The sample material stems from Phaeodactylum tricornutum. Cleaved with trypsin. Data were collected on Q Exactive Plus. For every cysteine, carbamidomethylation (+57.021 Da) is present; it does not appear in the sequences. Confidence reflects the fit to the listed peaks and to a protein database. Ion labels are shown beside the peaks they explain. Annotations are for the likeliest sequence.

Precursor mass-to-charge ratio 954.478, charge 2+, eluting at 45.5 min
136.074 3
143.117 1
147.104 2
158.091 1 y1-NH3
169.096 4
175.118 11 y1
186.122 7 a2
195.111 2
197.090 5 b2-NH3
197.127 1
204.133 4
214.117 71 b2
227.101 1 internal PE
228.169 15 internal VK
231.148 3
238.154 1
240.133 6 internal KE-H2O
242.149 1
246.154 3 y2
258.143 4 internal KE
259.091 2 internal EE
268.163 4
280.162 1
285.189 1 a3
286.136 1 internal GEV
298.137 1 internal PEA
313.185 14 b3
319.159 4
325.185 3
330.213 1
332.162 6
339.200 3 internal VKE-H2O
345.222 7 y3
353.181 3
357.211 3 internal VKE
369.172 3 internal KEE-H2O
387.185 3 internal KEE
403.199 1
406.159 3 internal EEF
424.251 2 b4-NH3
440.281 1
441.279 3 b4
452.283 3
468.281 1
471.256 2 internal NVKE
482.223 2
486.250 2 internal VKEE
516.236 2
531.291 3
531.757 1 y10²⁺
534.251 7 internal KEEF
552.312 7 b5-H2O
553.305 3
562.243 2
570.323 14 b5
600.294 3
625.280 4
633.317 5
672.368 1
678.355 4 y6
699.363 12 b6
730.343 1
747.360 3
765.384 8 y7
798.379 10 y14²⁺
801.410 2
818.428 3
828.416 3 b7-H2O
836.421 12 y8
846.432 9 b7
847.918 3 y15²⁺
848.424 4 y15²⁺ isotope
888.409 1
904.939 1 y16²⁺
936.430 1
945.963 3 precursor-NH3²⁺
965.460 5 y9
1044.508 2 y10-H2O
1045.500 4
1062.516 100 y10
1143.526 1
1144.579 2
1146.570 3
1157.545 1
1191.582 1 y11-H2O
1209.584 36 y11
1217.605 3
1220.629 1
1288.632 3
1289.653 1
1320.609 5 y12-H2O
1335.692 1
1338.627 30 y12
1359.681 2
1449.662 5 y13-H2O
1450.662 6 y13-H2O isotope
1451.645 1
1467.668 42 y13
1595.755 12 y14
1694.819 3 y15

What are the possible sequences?
#1 VNVKEEFPEASFGEVAR	0.99